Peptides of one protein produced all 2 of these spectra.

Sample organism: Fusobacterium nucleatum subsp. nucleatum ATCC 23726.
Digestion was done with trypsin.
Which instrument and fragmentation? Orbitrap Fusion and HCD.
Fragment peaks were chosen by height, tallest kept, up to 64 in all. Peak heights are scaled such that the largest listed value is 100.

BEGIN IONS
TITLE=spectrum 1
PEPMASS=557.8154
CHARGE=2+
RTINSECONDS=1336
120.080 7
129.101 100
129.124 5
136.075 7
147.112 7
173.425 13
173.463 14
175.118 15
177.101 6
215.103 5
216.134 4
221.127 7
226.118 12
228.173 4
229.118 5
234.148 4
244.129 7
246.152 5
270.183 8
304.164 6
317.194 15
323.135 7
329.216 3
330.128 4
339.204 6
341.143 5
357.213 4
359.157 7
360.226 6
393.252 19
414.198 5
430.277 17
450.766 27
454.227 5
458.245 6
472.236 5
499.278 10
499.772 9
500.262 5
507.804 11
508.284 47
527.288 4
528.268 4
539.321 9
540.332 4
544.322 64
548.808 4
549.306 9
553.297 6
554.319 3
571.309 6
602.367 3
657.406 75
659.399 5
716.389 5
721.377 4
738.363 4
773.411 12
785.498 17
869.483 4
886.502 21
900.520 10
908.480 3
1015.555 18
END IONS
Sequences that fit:
* VN(+0.98)DKLNLAAR | 0.99
Peak annotations:
175.118: y1
215.103: b2
216.134: internal DK-CO
244.129: internal DK
246.152: y2
317.194: y3
330.128: b3
357.213: internal DKL
359.157: internal N(+0.98)DK
393.252: y7²⁺
430.277: y4
450.766: y8²⁺
499.278: y9-H2O²⁺
499.772: y9-NH3²⁺
508.284: y9²⁺
527.288: y5-NH3
544.322: y5
548.808: precursor-H2O²⁺
549.306: precursor-NH3²⁺
553.297: b5-H2O
571.309: b5
657.406: y6
785.498: y7
869.483: b8
900.520: y8
1015.555: y9

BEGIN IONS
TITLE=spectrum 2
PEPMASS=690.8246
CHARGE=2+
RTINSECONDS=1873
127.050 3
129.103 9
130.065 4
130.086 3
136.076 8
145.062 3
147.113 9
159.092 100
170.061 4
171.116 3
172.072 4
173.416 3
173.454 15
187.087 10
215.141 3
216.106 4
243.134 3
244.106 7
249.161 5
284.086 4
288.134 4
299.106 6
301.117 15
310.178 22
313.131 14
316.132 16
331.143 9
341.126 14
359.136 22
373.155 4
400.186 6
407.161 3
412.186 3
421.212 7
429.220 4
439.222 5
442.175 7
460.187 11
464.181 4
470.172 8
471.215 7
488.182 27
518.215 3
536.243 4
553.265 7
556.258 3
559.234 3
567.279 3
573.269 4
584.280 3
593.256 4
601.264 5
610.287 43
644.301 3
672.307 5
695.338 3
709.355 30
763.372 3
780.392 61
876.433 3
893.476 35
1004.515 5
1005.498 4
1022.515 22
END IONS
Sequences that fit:
* N(+0.98)GWEIAVGNEYK | 0.98
Peak annotations:
129.103: y1-H2O
130.086: y1-NH3
136.076: Y immonium
145.062: a2
147.113: y1
159.092: W immonium
172.072: internal GN
215.141: internal EI-CO
243.134: internal EI
288.134: internal WE-CO
301.117: internal GNE
310.178: y2
316.132: internal WE
331.143: a3
341.126: b3-H2O
359.136: b3
373.155: internal GWE
400.186: internal VGNE
407.161: internal NEY
421.212: y3-H2O
439.222: y3
460.187: a4
464.181: internal GNEY
470.172: b4-H2O
488.182: b4
536.243: y4-NH3
553.265: y4
573.269: a5
593.256: y5-NH3
601.264: b5
610.287: y5
672.307: b6
709.355: y6
763.372: y7-NH3
780.392: y7
893.476: y8
1004.515: y9-H2O
1005.498: y9-NH3
1022.515: y9

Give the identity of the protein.
Outer membrane protein transport protein, Ompp1/FadL/TodX family (HMPREF0397_0080, D5RA45).

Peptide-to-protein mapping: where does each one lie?
VNDKLNLAAR (275-284), NGWEIAVGNEYK (380-391).

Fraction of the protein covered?
22 of the 483 residues, or 5%.